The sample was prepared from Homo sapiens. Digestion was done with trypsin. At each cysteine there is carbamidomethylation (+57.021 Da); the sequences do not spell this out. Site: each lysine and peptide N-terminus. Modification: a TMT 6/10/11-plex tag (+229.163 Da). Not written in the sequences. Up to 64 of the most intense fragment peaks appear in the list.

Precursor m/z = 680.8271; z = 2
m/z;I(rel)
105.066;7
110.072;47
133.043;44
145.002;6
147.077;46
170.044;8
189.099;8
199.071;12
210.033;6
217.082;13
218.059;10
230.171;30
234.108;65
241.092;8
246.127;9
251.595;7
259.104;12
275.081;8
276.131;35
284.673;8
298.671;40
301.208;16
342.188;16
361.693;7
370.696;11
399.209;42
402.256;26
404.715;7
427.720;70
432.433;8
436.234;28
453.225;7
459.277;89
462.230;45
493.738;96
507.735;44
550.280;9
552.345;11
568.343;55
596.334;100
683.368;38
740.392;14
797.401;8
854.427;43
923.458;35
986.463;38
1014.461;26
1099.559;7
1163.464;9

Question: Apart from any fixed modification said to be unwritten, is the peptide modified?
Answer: No, nothing to report.

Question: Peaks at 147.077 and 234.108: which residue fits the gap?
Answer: Gap 87.031: serine (S), residue mass 87.032.

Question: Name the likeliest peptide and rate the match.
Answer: ATGHSGGGCISQ
Reliability: secure

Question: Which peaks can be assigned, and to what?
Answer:
mz,ion
110.072,Imm-H
133.043,Imm-C(cam)
147.077,y(1)
217.082,y(2)-17
218.059,int GC
230.171,whole tag
234.108,y(2)
259.104,int SGGG
275.081,int GGC
301.208,b(1)
361.693,b(6)-18^2
370.696,b(6)^2
399.209,b(7)^2
402.256,b(2)
427.720,b(8)^2
459.277,b(3)
507.735,b(9)^2
568.343,a(4)
596.334,b(4)
683.368,b(5)
740.392,b(6)
854.427,b(8)
986.463,a(9)
1014.461,b(9)

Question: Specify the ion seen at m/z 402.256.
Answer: The peak at m/z 402.256 is the ion b(2), which here means the first 2 residues (AT), charge 1+.

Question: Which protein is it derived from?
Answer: Ketosamine-3-kinase (FN3KRP, Q9HA64), residues 16 to 27.